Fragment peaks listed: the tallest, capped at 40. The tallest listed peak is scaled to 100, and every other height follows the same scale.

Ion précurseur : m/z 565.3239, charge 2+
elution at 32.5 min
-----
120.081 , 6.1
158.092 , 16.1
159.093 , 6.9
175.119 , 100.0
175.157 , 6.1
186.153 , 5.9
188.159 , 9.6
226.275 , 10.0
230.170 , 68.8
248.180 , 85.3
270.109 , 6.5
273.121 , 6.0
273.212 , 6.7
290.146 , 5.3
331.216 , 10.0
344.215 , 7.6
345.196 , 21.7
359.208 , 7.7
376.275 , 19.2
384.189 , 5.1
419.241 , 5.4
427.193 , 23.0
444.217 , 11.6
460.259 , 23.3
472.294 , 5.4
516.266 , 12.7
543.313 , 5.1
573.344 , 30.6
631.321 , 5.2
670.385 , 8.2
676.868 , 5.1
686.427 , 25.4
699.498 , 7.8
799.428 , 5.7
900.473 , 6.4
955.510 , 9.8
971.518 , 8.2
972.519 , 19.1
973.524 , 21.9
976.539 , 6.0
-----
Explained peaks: 175.119 = y1, 230.170 = whole tag, 573.344 = b3, 686.427 = b4, 460.259 = b2, 427.193 = y4-NH3, 158.092 = y1-NH3, 444.217 = y4, 331.216 = b1, 670.385 = y6, 270.109 = int(PGD), 273.121 = y2-NH3, 799.428 = y7, 290.146 = y2
Matches:
#1 [+229.1629]-TELLPGDR (high)
PTMs: a TMT 6/10/11-plex tag on the N-terminus | Elemental formula: C46[13C]4H85N12[15N]O16 | Monoisotopic mass: 1128.6342 Da | Precursor error: -0.8 ppm | Intensity explained: 52% | Protein match: Insulin-like growth factor-binding protein 7 (IGFBP7, Q16270) | Residues: 206-213 | Taxon: Homo sapiens | Observed mass: 1128.633 Da | Stretches of unproven order: P5-G6

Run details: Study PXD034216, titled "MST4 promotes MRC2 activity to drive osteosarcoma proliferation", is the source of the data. Sample source (organism): Homo sapiens. Recorded for this sample: strain: SaOS-2; material: osteosarcoma cells; tmt mix: MST4 overexpression and empty vector control, three replicates each. Proteolytic enzyme: trypsin. Instrument: Orbitrap Fusion (fragmentation by HCD).